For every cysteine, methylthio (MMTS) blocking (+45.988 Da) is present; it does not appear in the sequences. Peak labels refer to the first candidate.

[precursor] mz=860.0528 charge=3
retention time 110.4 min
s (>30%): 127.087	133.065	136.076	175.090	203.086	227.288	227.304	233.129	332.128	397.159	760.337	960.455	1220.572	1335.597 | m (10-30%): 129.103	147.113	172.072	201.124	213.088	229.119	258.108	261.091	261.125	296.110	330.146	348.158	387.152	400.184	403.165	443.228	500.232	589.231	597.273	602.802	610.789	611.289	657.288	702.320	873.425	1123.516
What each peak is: 147.11 [y1], 296.11 [y2], 397.16 [y3], 597.27 [y5], 760.34 [y6], 873.43 [y7], 960.46 [y8], 1123.52 [y9], 1220.57 [y10], 610.79 [y10++], 1335.60 [y11], 203.09 [b2], 332.13 [b3], 403.17 [b4], 589.23 [b6], 702.32 [b7], 129.10 [y1-H2O], 175.09 [a2], 172.07 [int. GN], 201.12 [int. SI], 213.09 [int. DP], 229.12 [int. DL], 233.13 [int. PY-CO], 258.11 [int. EQ], 261.09 [int. ME], 261.13 [int. PY], 330.15 [int. PYS-H2O], 348.16 [int. PYS], 387.15 [int. EAAD], 400.18 [int. GNID], 136.08 [Imm-Y], 611.29 [y10++ isotope]
Proposed sequence: AMEAADLEQGNIDPYSIYTVTCK
Assignment confidence: 99%
Monoisotopic mass: 2577.1437 Da; Bond coverage: 15 of 22; Stretches of unproven order: A1-M2, A5-D6, E8-I12, T19-V20

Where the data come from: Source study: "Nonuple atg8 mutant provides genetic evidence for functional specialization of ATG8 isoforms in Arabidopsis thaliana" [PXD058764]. The sample comes from Arabidopsis thaliana. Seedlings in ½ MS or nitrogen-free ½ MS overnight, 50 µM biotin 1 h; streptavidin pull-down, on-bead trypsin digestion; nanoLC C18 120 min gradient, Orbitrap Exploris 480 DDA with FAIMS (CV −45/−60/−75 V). The digestion used trypsin. Peptides were fragmented with HCD and the spectra were recorded on Orbitrap Exploris 480.